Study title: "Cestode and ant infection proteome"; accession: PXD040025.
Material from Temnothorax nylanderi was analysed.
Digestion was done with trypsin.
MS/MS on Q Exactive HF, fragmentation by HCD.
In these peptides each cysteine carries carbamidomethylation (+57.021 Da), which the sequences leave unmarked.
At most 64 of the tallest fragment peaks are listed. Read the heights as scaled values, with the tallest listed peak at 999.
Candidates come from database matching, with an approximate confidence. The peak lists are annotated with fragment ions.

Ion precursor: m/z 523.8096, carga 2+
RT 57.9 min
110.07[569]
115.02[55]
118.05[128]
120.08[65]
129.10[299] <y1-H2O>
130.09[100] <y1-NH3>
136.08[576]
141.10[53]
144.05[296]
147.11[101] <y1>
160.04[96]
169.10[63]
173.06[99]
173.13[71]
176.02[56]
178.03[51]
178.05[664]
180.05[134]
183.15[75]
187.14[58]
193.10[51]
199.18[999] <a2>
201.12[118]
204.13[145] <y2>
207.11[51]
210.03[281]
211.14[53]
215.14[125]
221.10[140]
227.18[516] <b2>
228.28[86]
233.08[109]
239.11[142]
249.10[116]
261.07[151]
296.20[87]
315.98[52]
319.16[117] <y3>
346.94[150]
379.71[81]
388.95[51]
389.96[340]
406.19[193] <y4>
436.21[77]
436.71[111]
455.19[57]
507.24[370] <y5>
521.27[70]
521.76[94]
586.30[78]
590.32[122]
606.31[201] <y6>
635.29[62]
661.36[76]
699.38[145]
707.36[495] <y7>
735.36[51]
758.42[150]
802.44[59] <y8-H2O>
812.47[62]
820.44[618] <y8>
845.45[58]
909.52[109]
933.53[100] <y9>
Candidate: IIITVTSDGK
Probability correct: 99%
Mods: none
Share of listed intensity explained: 39%
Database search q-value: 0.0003
Measured neutral mass: 1045.605 Da